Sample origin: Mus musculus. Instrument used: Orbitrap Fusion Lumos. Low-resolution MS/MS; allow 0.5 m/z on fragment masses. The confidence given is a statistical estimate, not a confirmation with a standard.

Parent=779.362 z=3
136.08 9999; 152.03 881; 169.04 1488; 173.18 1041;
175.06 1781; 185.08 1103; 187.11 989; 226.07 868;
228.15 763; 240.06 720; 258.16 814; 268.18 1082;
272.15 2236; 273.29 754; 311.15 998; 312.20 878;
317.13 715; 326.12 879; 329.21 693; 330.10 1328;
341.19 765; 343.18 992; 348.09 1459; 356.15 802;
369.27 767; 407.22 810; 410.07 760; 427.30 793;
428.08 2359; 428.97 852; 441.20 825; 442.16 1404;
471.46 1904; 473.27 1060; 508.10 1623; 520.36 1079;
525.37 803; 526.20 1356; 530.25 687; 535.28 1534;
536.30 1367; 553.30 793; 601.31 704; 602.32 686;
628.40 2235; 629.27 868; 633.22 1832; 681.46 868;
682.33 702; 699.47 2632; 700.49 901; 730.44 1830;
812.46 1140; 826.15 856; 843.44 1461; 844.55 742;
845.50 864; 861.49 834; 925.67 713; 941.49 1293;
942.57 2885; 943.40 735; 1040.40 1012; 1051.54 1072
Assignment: SSAAAAAAAAAEGALLPQT(ph)PPS(ph)PR (very strong, 99%)
Formula: C93H156N28O38P2 | Monoisotopic mass: 2335.0611 Da | Explained intensity: 19% | Protein: Ras-specific guanine nucleotide-releasing factor RalGPS2 (Ralgps2, Q9ERD6) | Position in protein: 315-338 | Species: Mus musculus | Order not fixed by the main ion series: S1-A4, A9-L16, P17-T19, P20-S22, P23-R24
Fragment matches: 272.15: y2; 633.22: y5; 520.36: y8^2; 317.13: b4; 530.25: b7; 601.31: b8; 341.19: y3-H3PO4; 535.28: y5-H3PO4; 941.49: y8-H3PO4; 228.15: b3-H2O; 441.20: b6-H2O; 843.44: b19-H2O^2; 175.06: y1 or b2